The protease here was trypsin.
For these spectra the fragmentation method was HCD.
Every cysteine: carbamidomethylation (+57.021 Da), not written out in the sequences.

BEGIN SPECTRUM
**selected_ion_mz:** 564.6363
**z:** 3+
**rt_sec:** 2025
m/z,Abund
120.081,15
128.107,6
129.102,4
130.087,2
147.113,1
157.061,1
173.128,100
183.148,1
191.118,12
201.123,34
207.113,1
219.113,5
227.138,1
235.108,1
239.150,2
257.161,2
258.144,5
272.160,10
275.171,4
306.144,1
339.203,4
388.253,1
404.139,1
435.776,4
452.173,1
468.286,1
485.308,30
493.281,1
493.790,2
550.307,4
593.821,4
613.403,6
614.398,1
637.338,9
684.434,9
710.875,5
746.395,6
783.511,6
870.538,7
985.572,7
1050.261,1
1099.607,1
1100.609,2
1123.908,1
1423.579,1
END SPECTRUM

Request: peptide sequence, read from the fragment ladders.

The precursor at m/z 564.6363 with charge 3+ has a neutral mass of 1690.887 Da.

y series | from C-terminus | start H2O + H+ (19.018):
y1 147.113: +128.095 = K
y2 275.171: +128.058 = Q
y3 388.253: +113.082 = L/I
y4 485.308: +97.055 = P
y5 613.403: +128.095 = K
y6 684.434: +71.031 = A
y7 783.511: +99.077 = V
y8 870.538: +87.027 = S
y9 985.572: +115.034 = maybe D
y10 1099.607: +114.035 = N
Last y ion to whole peptide (MH+): 592.29 = a gap (residues unknown)

Here is the b series, read from the N-terminus and starting from a proton (1.007):
b2 201.123: +200.116 = a gap consistent with L/I + S, or T + V
b3 272.160: +71.037 = A

Given the precursor mass, the b ion at 272.160 and the y ion at 1099.607 break bonds that are 321.13 apart: a gap (residues unknown)

From these steps alone: <200.116>A<321.13>N<115.034>SVAKPLQK. Each L may be isoleucine.

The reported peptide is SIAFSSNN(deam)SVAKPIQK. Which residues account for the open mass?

SI weighs 200.116, for the gap of 200.116.
FSS weighs 321.132, for the gap of 321.13.
N(deam) weighs 115.027, for the gap of 115.034.
Whole peptide: calculated 1690.889 Da, measured 1690.887.

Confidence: probable
Peak identities:
120.081,imm F
129.102,y1-H2O
130.087,y1-NH3
147.113,y1
173.128,a2
191.118,AF-CO internal
201.123,b2
207.113,FS-CO internal
219.113,AF internal
235.108,FS internal
257.161,y2-H2O
258.144,y2-NH3
272.160,b3
275.171,y2
306.144,AFS internal
339.203,PIQ internal
388.253,y3
404.139,SSNN(deam) internal
435.776,y8++
468.286,y4-NH3
485.308,y4
493.281,y9++
550.307,y10++
593.821,y11++
613.403,y5
637.338,y12++
684.434,y6
710.875,y13++
746.395,y14++
783.511,y7
870.538,y8
985.572,y9
1099.607,y10